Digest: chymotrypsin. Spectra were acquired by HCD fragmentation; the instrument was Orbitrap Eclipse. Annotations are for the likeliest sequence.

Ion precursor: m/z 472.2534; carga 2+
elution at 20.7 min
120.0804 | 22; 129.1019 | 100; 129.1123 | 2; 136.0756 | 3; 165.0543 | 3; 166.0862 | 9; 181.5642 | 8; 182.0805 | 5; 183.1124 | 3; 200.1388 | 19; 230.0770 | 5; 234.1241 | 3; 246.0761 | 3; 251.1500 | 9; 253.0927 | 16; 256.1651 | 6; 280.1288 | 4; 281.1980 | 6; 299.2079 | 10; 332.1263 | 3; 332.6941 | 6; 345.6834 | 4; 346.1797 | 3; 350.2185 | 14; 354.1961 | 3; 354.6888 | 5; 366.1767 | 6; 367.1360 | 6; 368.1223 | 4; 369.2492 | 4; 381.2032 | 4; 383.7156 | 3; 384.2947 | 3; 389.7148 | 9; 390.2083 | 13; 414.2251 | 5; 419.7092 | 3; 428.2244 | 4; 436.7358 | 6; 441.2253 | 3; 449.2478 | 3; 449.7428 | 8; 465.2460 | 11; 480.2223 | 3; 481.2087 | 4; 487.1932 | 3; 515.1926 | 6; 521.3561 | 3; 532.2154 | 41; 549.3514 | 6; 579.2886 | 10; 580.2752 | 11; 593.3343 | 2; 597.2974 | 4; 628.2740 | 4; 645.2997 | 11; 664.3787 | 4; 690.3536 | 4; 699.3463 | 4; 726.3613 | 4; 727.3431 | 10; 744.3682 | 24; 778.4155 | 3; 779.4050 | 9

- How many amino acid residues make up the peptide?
  Residue count: 8.

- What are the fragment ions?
  532.2154 (y4), 744.3682 (y6), 120.0804 (imm. F), 200.1388 (b2), 253.0927 (internal HD), 350.2185 (internal VIH), 645.2997 (y5), 465.2460 (internal VIHD), 299.2079 (b3), 727.3431 (y6-NH3), 166.0862 (y1), 389.7148 (b7++), 251.1500 (internal IH), 436.7358 (y7++), 549.3514 (b5), 367.1360 (internal HDN), 281.1980 (b3-H2O), 332.6941 (b6++), 515.1926 (y4-NH3), 366.1767 (internal IHD), 230.0770 (internal DN), 628.2740 (y5-NH3), 726.3613 (y6-H2O), 428.2244 (y7-NH3++), 664.3787 (b6), 280.1288 (y2), 381.2032 (b7-NH3++), 778.4155 (b7), 521.3561 (a5), 183.1124 (b2-NH3), 480.2223 (internal IHDN)

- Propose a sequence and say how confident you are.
  #1 AKVIHDNF (confidence 0.99)